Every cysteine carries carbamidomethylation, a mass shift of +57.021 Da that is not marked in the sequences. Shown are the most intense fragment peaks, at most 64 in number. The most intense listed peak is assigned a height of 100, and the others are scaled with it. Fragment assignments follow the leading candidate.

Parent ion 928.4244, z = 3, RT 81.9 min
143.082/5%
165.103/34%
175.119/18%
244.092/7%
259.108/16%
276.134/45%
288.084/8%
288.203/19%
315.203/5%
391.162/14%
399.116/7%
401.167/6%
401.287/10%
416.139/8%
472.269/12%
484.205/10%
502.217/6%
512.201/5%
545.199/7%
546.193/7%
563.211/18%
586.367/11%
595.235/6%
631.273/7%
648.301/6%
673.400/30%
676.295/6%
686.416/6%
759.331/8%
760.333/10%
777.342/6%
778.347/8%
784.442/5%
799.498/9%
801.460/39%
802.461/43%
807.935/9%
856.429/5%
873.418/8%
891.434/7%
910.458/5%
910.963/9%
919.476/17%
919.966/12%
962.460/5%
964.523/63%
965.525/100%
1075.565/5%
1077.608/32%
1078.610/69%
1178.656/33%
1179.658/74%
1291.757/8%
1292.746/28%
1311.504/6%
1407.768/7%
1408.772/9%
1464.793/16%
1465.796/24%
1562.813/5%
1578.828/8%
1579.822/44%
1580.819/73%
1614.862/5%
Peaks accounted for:
* 962.460 = y8
* 1075.565 = y9 +L
* 1311.504 = b11
Candidates, best first:
* SMDFEEAERSEPTQALELTEDDIK | 0.60
* anything else | 0.40
Neutral mass: 2782.251 Da
Likely co-fragmented peptide: FQDGDLTLYQSNAILR, 2+, precursor 927.47. Ions: y1 175.119, b2 276.134, y2 288.203, b3 391.162, y3 401.287, b5 563.211, y5 586.367, y6 673.400, b6 676.295, b7 777.342, y7 801.460, y8 964.523, y9 1077.608, y10 1178.656

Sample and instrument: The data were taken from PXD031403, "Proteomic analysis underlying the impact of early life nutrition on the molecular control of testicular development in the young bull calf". This one is from Bos taurus. The sample: material: testes parenchyma. The peptides come from proteins digested with trypsin. MS/MS on Q Exactive, fragmentation by HCD.